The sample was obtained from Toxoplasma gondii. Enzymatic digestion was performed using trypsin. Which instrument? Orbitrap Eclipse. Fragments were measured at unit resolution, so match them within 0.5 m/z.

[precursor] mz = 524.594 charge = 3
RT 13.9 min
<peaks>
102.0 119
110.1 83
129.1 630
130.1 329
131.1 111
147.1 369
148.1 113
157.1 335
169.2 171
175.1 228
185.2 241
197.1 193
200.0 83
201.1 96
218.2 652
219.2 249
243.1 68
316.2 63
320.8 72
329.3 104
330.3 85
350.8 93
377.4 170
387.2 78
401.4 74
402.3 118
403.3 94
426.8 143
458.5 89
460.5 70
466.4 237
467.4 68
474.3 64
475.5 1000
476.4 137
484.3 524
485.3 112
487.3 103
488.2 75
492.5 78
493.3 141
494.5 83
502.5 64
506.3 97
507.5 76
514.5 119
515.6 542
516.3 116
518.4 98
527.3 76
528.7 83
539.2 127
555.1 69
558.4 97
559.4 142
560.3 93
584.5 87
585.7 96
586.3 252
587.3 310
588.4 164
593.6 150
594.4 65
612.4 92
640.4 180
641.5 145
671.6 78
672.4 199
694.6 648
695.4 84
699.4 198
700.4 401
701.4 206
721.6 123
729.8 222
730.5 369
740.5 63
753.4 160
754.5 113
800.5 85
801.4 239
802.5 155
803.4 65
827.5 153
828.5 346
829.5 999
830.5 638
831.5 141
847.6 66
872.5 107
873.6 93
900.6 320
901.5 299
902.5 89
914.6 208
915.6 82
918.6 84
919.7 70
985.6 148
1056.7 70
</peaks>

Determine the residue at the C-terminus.
Arginine, symbol R.

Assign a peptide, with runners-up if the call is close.
IASDEAASSQKPPDR
ID confidence: 0.99

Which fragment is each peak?
157.1  y1-H2O or a2
175.1  y1
185.2  b2
320.8  b7-H2O^2
484.3  y4
485.3  y4+i
493.3  y9^2
584.5  b12-H2O^2 or y11-H2O^2
587.3  b6
593.6  y11^2 or b12^2
612.4  y5
640.4  b7-H2O
694.6  y13^2
699.4  b14^2
740.5  y6
827.5  y7
914.6  y8
915.6  y8+i
985.6  y9
1056.7  y10